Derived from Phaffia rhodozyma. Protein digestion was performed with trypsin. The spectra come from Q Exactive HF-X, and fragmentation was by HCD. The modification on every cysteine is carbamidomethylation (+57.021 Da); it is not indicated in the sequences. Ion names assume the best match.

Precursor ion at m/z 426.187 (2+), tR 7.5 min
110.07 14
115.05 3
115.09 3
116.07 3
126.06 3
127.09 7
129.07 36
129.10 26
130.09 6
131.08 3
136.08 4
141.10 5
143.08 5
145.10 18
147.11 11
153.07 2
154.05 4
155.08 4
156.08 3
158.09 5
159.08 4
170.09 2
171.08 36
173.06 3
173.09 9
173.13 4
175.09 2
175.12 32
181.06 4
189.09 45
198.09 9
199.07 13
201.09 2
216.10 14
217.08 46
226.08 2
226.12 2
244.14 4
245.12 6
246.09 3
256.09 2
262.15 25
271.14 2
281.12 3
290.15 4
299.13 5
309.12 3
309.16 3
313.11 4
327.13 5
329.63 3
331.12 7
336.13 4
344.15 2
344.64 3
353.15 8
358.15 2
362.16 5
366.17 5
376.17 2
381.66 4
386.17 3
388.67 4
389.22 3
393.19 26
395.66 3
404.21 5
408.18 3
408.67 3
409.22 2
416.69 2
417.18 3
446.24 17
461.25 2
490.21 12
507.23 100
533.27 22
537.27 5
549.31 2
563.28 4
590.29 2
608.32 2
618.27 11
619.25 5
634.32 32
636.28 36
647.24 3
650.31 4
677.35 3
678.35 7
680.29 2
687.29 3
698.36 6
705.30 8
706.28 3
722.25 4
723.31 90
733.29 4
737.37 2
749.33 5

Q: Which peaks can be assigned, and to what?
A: {"b2": 129.07, "int AS-CO": 131.08, "y1-NH3": 158.09, "int AS": 159.08, "y1": 175.12, "int SE-CO": 189.09, "b3-H2O": 198.09, "int SE-H2O": 199.07, "b3": 216.10, "int SE": 217.08, "y2-H2O": 244.14, "y2-NH3": 245.12, "int NM": 246.09, "y2": 262.15, "int SEN-H2O": 313.11, "b4-H2O": 327.13, "int SEN": 331.12, "y6-H2O++": 353.15, "y6++": 362.16, "y3-NH3": 376.17, "y7-H2O++": 388.67, "y3": 393.19, "precursor-H2O++": 417.18, "y4-NH3": 490.21, "y4": 507.23, "y5-H2O": 618.27, "y5-NH3": 619.25, "y5": 636.28, "y6-H2O": 705.30, "y6-NH3": 706.28, "y6": 723.31}

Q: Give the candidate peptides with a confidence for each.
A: {"GASENMSR": "99%"}